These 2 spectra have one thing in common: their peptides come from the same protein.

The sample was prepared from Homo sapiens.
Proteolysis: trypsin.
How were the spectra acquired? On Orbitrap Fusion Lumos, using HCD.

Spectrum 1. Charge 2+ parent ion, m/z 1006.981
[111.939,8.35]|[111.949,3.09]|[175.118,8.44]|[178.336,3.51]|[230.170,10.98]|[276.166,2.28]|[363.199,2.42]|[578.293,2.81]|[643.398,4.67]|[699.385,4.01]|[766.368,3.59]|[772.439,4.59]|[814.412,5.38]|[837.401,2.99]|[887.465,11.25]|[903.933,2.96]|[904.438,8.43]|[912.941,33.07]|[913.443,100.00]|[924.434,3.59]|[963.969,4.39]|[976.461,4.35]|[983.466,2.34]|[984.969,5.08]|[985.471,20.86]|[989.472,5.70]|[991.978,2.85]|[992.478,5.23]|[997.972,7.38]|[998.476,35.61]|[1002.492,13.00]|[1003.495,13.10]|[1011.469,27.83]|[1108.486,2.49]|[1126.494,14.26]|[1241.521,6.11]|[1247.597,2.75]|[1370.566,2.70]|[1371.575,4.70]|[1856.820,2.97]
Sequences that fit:
1) STPK[+229.1629]EDDSSASTSQSTR | confident
Fragment assignments: y(1) 175.118; y(2) 276.166; y(3) 363.199; y(5) 578.293; y(7) 766.368; y(8) 837.401; y(9) 924.434; y(10) 1011.469; y(11) 1126.494; y(12) 1241.521; y(13) 1370.566; y(15)^2+ 912.941; b(4) 643.398; b(5) 772.439; b(6) 887.465; b(7) 1002.492; b(10) 1247.597; y(11)-H2O 1108.486; y(15)-H2O^2+ 903.933; b(7)-NH3 985.471; p-H2O^2+ 997.972; p-NH3^2+ 998.476; int. PK[+229.1629]ED 699.385; int. PK[+229.1629]EDD 814.412; tag ion 230.170; b(7) 13C 1003.495

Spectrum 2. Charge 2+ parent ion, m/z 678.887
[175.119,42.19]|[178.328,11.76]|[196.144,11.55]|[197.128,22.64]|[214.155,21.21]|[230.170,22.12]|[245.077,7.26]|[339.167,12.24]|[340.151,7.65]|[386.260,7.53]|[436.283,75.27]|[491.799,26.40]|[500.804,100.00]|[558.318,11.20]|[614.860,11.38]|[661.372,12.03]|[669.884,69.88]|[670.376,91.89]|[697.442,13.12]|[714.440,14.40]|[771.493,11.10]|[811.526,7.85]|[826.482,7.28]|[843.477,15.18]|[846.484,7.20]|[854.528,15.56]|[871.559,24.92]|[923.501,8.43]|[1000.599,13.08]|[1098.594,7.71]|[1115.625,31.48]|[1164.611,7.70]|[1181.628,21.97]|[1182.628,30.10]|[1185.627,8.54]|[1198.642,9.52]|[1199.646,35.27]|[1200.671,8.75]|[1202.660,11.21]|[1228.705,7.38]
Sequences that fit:
1) QLDEPK[+229.1629]LER | confident
Fragment assignments: y(1) 175.119; y(5) 871.559; y(5)^2+ 436.283; y(6) 1000.599; y(6)^2+ 500.804; y(7) 1115.625; y(7)^2+ 558.318; y(8) 1228.705; y(8)^2+ 614.860; y(5)-NH3 854.528; y(6)-H2O^2+ 491.799; y(7)-NH3 1098.594; b(3)-H2O 339.167; b(3)-NH3 340.151; b(6)-NH3 923.501; a(2) 214.155; p-H2O^2+ 669.884; p-NH3^2+ 670.376; int. DE 245.077; int. EPK[+229.1629]L 697.442; tag ion 230.170

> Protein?
Eukaryotic translation initiation factor 4B (EIF4B, P23588).

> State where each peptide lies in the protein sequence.
STPKEDDSSASTSQSTR (340-356), QLDEPKLER (390-398).

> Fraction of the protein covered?
The peptides cover 26 of the 611 residues, i.e. 4%.